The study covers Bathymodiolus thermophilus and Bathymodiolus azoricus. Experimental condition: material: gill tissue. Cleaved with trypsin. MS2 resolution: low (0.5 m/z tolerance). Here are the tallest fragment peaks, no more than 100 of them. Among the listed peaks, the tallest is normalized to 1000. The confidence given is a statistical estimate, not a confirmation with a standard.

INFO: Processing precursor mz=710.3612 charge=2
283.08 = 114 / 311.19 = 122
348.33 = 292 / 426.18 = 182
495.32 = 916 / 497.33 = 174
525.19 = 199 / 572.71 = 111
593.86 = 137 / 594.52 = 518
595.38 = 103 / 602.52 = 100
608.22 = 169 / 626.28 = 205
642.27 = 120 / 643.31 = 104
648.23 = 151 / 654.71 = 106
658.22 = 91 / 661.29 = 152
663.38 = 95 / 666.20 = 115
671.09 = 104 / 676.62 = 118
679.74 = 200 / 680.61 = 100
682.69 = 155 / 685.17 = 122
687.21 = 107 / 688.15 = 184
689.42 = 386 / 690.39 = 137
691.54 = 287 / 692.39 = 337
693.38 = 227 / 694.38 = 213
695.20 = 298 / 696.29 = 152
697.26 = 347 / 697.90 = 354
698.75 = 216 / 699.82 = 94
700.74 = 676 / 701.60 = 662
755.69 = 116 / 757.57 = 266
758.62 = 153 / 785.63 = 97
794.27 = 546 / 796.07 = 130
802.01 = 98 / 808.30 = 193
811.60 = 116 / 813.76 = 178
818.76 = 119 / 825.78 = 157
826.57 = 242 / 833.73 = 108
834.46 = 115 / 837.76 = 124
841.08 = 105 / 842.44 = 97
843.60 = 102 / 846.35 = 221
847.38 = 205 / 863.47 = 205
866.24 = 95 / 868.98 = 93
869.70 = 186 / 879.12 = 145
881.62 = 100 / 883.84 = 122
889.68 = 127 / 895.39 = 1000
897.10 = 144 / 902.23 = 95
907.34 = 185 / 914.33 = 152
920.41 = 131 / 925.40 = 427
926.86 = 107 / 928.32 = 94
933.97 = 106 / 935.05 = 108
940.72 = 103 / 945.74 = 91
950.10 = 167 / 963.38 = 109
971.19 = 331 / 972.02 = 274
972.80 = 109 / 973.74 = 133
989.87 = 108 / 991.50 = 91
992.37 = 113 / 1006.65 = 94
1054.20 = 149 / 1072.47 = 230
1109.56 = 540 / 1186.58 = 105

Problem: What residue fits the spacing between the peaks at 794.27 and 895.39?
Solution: gap=101.12; residue=threonine (T); residue mass=101.05

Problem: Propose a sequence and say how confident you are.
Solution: FYDVTSLVFNSK
Match confidence: 99%

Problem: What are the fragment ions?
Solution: 895.39 = y8; 495.32 = y4; 794.27 = y7; 1109.56 = y10; 594.52 = y5; 925.40 = b8; 695.20 = b6-H2O; 348.33 = y3; 1072.47 = b9; 626.28 = b5; 525.19 = b4; 808.30 = b7-H2O; 907.34 = b8-H2O; 426.18 = b3; 608.22 = b5-H2O; 696.29 = b6-H2O+i; 311.19 = b2; 283.08 = a2; 1186.58 = b10; 595.38 = y5+i

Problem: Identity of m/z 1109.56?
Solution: m/z 1109.56 is identified as y10, representing the last 10 residues (DVTSLVFNSK), charge 1+.

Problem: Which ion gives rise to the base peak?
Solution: For m/z 895.39, the assignment is y8: the last 8 residues (TSLVFNSK), charge 1+.

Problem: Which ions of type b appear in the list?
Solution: b2, b3, b4, b5, b8, b9 and b10.

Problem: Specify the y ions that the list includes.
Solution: y3, y4, y5, y7, y8 and y10.